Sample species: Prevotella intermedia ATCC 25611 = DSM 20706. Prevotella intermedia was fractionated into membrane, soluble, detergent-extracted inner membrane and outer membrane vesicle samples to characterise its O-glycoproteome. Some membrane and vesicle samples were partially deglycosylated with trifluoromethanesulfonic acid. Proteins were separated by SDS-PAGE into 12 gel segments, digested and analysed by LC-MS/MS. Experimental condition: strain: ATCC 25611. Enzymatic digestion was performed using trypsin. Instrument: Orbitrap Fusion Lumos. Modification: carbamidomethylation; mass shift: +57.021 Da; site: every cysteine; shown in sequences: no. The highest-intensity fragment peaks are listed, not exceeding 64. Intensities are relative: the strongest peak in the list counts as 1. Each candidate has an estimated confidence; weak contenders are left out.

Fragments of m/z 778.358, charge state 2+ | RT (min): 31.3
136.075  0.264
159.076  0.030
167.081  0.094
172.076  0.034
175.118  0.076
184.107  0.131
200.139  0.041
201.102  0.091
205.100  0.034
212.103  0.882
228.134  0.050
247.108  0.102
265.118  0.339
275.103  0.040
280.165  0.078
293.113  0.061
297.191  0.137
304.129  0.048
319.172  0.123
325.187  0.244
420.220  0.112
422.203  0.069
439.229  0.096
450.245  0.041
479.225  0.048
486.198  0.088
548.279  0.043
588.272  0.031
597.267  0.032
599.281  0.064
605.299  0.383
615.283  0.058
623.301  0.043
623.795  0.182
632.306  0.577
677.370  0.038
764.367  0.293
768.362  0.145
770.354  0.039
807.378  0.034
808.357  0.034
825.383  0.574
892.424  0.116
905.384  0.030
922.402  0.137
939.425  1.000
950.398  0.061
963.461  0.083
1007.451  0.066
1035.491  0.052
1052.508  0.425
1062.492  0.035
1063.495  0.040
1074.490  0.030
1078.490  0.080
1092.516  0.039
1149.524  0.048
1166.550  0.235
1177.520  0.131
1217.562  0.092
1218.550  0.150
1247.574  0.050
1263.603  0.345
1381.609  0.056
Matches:
1) EYPNINGYGQTGSR (secure)
Molecular formula: C66H98N20O24
Theoretical neutral mass: 1554.7063 Da
Intensity explained: 76%
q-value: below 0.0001
Observed mass: 1554.701 Da
Order not shown by the fragments: E1-Y2, G12-S13
Marked peaks: y9 (939.425), int PN (212.103), y12++ (632.306), y8 (825.383), y10 (1052.508), y6 (605.299), y12 (1263.603), a2 (265.118), immonium Y (136.075), int PNI (325.187), y11 (1166.550), y12-NH3++ (623.795), y7 (768.362), y9-NH3 (922.402), int PN-CO (184.107), y3 (319.172), y4 (420.220), int PNIN (439.229), b4-H2O (486.198), y1 (175.118), b5-H2O (599.281), b2 (293.113), b13 (1381.609), y10-NH3 (1035.491), int NI (228.134), y11-NH3 (1149.524), y12-H2O++ (623.301), y5 (548.279), int NI-CO (200.139), b2-H2O (275.103), y8-H2O (807.378), y8-NH3 (808.357), y6-NH3 (588.272), int TG (159.076)